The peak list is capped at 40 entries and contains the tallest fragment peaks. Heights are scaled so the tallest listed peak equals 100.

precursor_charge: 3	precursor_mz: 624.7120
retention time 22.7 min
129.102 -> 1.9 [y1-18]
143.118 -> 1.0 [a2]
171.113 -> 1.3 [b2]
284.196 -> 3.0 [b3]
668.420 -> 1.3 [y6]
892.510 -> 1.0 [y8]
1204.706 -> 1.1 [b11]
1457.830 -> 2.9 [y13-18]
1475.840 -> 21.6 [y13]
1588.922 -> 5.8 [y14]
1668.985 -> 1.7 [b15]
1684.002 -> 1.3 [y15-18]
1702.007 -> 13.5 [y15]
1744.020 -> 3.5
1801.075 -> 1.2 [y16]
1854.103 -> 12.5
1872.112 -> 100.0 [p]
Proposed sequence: AVLLPKKTESHHKAKGK [probable]
Error: +2.0 ppm | Share of listed intensity explained: 91% | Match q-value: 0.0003 | Residues whose order the peaks leave open: P5-E9, S10-H11, H12-K15, G16-K17

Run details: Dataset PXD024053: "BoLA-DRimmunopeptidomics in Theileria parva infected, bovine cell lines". Sampled organism(s): Bos taurus. Cell lysis, BoLA-I depletion then BoLA-DR immunoaffinity capture (ILA-21), acid elution, RP-HPLC fractionation with odd/even pooling; nanoLC-MS/MS on PepMap C18, HCD top20 on Orbitrap Fusion Lumos or Q Exactive HF-X. Sample preparation did not include digestion with a protease.